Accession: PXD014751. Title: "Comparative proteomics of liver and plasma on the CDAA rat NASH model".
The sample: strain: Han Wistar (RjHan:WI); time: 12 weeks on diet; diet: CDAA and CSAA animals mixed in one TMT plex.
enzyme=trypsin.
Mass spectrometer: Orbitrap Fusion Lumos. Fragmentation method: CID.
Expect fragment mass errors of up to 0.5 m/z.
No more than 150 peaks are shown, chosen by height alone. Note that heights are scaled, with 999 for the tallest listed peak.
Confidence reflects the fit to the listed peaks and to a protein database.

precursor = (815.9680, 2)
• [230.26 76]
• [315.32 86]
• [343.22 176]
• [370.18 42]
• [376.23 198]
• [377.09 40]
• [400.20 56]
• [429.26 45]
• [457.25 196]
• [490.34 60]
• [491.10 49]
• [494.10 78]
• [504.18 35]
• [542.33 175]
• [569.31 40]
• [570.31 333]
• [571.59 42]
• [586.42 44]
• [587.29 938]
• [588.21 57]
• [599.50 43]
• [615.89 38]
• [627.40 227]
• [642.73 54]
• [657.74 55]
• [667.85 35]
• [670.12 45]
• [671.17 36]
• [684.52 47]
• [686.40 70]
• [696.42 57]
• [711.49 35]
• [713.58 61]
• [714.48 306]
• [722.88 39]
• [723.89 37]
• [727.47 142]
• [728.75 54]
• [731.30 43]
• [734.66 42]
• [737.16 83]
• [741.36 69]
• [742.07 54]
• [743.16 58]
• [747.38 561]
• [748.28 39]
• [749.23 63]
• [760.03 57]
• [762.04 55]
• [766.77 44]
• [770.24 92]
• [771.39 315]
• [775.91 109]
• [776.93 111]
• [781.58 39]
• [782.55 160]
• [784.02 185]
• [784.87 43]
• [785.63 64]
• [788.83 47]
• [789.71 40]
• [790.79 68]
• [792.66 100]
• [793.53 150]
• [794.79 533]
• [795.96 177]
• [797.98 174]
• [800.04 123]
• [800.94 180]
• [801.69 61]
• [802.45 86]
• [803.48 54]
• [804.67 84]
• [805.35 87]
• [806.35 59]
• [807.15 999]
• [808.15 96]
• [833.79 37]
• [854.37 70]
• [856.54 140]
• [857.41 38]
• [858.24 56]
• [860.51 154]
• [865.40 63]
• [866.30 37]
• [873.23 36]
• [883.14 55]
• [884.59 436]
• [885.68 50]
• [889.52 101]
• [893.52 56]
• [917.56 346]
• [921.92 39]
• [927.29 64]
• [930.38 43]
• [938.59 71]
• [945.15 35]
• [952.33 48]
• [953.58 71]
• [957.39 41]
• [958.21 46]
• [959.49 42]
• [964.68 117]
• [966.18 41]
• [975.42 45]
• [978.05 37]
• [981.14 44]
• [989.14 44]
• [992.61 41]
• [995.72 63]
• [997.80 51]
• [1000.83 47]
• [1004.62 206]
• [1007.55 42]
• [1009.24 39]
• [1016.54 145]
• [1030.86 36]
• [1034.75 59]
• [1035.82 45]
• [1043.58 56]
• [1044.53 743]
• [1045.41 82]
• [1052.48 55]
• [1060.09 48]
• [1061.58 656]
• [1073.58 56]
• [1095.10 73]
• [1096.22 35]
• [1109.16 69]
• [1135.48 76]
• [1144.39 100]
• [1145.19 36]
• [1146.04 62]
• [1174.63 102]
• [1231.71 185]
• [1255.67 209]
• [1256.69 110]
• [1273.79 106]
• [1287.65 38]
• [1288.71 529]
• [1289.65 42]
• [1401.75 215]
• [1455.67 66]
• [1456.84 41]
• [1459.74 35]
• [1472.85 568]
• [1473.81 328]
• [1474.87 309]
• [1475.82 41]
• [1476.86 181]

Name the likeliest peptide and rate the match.
[TMT6plex]-LGGLGSGIC[Carbamidomethyl]PNK[TMT6plex]
Est. probability: 99%

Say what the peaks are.
parent-H2O²⁺ = 807.15; y3 = 587.29; b9 = 1044.53; y8 = 1061.58; y4 = 747.38; y11 = 1288.71; b8 = 884.59; y6 = 917.56; b4 = 570.31; b7 = 771.39; b6 = 714.48; b5 = 627.40; b11 = 1255.67; y7 = 1004.62; y1 = 376.23; b3 = 457.25; y10 = 1231.71; b1 = 343.22; a4 = 542.33; y5 = 860.51; a9 = 1016.54; a8 = 856.54; b11 13C = 1256.69; y9 = 1174.63; a1 = 315.32; b9 13C = 1045.41; y2 = 490.34; b6-H2O = 696.42; y3 13C = 588.21; b2 = 400.20; y8-H2O = 1043.58; b8 13C = 885.68; a3 = 429.26; a5 = 599.50; y11 13C = 1289.65; y1 13C = 377.09; y4 13C = 748.28